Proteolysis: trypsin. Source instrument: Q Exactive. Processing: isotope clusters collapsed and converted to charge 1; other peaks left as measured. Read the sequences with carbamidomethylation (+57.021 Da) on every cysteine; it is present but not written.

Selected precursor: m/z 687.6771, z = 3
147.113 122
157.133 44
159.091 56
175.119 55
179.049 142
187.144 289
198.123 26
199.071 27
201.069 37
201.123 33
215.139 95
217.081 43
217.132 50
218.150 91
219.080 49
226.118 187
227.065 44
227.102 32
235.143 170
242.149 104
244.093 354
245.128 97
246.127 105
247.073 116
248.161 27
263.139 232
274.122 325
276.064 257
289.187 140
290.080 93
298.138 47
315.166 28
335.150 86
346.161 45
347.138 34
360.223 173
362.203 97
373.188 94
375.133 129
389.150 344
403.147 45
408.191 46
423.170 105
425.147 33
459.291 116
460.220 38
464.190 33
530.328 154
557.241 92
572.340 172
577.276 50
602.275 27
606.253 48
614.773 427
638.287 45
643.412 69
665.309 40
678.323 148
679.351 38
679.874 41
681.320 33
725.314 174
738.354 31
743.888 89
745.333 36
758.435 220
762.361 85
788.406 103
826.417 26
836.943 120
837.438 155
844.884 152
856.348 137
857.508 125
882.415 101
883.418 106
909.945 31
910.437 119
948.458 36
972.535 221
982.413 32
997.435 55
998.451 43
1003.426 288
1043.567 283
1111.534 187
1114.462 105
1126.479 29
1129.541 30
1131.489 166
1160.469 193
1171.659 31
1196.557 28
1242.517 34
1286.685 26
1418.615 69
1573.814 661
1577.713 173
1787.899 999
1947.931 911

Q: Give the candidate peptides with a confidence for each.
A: ICDVSEADKADVDIAVAAAK, probability 99%

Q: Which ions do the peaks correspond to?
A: 147.113 y1; 199.071 SE-18 internal; 201.123 y2-17; 217.081 SE internal; 218.150 y2; 242.149 AVA internal; 246.127 a2; 274.122 b2; 276.064 CD internal; 289.187 y3; 315.166 ADK internal; 360.223 y4; 375.133 CDV internal; 389.150 b3; 403.147 SEAD internal; 459.291 y5; 530.328 y6; 557.241 b5-18; 643.412 y7; 743.888 y15^2; 758.435 y8; 836.943 y17^2; 837.438 y17^2 iso1; 857.508 y9; 972.535 y10; 1043.567 y11; 1171.659 y12; 1286.685 y13; 1418.615 b13; 1573.814 y16; 1787.899 y18; 1947.931 y19

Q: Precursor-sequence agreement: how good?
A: -0.1 ppm, based on a calculated m/z of 687.6771.